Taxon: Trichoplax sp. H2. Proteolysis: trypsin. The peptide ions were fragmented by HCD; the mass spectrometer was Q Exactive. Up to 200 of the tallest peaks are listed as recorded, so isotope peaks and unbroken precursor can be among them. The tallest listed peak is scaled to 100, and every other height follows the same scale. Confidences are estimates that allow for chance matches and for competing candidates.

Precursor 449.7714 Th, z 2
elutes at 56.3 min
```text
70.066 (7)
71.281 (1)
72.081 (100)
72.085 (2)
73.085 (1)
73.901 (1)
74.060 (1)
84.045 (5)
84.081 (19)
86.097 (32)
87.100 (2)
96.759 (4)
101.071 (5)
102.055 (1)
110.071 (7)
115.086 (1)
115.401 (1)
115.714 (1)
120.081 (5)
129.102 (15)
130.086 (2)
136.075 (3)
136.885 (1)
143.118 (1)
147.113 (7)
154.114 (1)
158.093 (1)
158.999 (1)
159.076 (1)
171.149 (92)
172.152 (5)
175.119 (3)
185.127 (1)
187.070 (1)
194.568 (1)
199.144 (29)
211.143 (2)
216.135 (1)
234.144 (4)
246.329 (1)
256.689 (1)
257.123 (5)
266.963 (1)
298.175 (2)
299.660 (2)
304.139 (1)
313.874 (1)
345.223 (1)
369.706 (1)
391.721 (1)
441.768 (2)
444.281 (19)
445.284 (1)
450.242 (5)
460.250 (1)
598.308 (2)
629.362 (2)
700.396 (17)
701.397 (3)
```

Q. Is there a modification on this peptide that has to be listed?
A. None.

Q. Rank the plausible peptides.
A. VVAGQPLSK (prob. 0.99)

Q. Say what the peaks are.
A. 70.066 (immonium P) | 72.081 (immonium V) | 73.085 (immonium V isotope) | 84.045 (immonium Q-NH3) | 84.081 (immonium K-NH3) | 86.097 (immonium L/I) | 87.100 (immonium L/I isotope) | 101.071 (immonium Q) | 129.102 (y_1-H2O) | 130.086 (y_1-NH3) | 147.113 (y_1) | 171.149 (a_2) | 172.152 (a_2 isotope) | 199.144 (b_2) | 211.143 (int PL) | 216.135 (y_2-H2O) | 234.144 (y_2) | 257.123 (int AGQ) | 298.175 (int PLS) | 391.721 (y_8-NH3 2+) | 444.281 (y_4) | 445.284 (y_4 isotope) | 629.362 (y_6) | 700.396 (y_7) | 701.397 (y_7 isotope)